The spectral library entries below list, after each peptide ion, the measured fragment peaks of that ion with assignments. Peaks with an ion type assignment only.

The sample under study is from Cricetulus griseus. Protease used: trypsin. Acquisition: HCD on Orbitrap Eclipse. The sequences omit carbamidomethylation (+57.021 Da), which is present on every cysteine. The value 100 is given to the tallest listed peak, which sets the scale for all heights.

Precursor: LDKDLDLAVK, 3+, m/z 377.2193
[129.102 100] [y1-H2O];
[130.086 50] [y1-NH3];
[147.112 92] [y1];
[201.122 20] [a2];
[246.182 29] [y2];
[317.220 25] [y3];
[430.301 17] [y4];
[451.272 15] [y8²⁺];
[472.239 16] [b4];
[508.786 25] [y9²⁺];
[700.348 14] [b6];
[773.439 22] [y7]
Confidence in the match: very high

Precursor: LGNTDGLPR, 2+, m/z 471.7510
[143.118 48] [a2];
[171.112 80] [b2];
[175.119 64] [y1];
[255.146 19] [y2-NH3];
[272.171 46] [y2];
[329.682 17] [y6²⁺];
[377.694 21] [y7-H2O²⁺];
[378.193 30] [y7-NH3²⁺];
[442.276 85] [y4];
[557.299 71] [y5];
[658.348 63] [y6];
[755.369 21] [y7-NH3];
[772.401 47] [y7];
[812.393 41] [y8-NH3];
[829.412 100] [y8]
Confidence in the match: very high

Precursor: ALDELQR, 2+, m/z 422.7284
[102.055 8] [imm(E)];
[157.133 99] [a2];
[167.118 3] [b2-H2O];
[175.118 13] [y1];
[185.128 28] [b2];
[201.123 4] [LD-CO internal];
[229.117 5] [LD internal];
[245.078 6] [DE internal];
[286.150 4] [y2-NH3];
[300.156 7] [b3];
[303.177 6] [y2];
[358.163 3] [LDE internal];
[416.261 16] [y3];
[527.288 3] [y4-H2O];
[545.303 26] [y4];
[660.327 100] [y5];
[773.414 5] [y6]
Confidence in the match: very high

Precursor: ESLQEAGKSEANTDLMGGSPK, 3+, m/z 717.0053
[173.128 15] [SL-CO internal];
[186.123 35] [GK internal];
[189.086 27] [a2];
[199.071 55] [b2-H2O];
[201.124 18] [SL internal];
[217.082 44] [b2];
[226.153 13] [y2-H2O];
[230.114 13] [QE-CO internal];
[242.150 42] [LQ internal];
[244.165 74] [y2];
[258.108 26] [QE internal];
[312.156 59] [b3-H2O];
[331.197 12] [y3];
[371.191 14] [y4-NH3];
[440.211 33] [b4-H2O];
[445.241 100] [y5];
[458.221 16] [b4];
[501.236 12] [y10-H2O²⁺];
[569.256 31] [b5-H2O];
[576.278 84] [y6];
[587.271 14] [b5];
[601.284 14] [y12-H2O²⁺];
[640.295 16] [b6-H2O];
[689.362 68] [y7];
[746.354 41] [y15²⁺];
[746.855 44] [y15²⁺ M+1];
[772.874 17] [y16-H2O²⁺];
[773.368 38] [y16-NH3²⁺];
[781.872 80] [y16²⁺];
[804.386 86] [y8];
[837.395 52] [y17-H2O²⁺];
[846.397 90] [y17²⁺];
[901.427 27] [y18-H2O²⁺];
[901.917 66] [y18-NH3²⁺];
[905.436 54] [y9];
[910.429 50] [y18²⁺];
[966.973 22] [y19²⁺];
[967.471 32] [y19²⁺ M+1];
[1001.477 15] [y10-H2O];
[1019.478 51] [y10];
[1041.493 12] [b10-H2O];
[1090.518 36] [y11];
[1112.514 13] [b11-H2O];
[1219.566 18] [y12];
[1288.584 15] [y13-H2O];
[1306.579 44] [y13]
Confidence in the match: very high